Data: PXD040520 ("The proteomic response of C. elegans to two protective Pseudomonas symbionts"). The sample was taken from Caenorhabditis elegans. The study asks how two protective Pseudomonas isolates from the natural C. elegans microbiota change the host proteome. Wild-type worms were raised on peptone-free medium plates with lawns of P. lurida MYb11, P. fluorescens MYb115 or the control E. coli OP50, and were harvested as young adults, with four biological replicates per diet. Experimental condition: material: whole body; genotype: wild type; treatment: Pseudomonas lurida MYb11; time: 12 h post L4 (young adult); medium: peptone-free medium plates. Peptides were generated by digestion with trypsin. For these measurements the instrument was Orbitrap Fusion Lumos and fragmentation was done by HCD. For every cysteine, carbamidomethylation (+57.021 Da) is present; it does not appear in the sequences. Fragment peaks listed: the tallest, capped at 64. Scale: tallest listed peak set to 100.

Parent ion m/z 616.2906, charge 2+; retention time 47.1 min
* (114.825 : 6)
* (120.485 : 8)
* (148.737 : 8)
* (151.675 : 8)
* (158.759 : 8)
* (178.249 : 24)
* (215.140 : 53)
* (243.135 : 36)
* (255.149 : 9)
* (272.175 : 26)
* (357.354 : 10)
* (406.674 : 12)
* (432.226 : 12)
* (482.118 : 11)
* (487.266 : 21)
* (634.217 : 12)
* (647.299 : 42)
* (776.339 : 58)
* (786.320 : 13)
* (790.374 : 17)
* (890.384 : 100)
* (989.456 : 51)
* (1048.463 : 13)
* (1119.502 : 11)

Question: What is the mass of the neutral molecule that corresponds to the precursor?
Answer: 1230.567 Da, i.e. (m/z − 1.00728) × 2.

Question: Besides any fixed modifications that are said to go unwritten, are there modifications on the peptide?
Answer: Modifications to report: none.

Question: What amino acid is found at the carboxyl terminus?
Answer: R, arginine.

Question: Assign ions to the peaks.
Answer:
- a2+, 215.14
- b2+, 243.14
- y2-NH3+, 255.15
- y2+, 272.18
- y4+, 487.27
- y5+, 647.30
- y6+, 776.34
- y7+, 890.38
- y8+, 989.46

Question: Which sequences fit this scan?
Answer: ELVNECTNPR [0.99]

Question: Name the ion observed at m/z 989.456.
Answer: The annotation at m/z 989.456 is y8+, which stands for the last 8 residues (VNECTNPR), charge 1+.

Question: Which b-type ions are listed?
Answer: b2.

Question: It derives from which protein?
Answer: Transmembrane cell adhesion receptor mua-3 (mua-3, P34576), residues 1707 to 1716.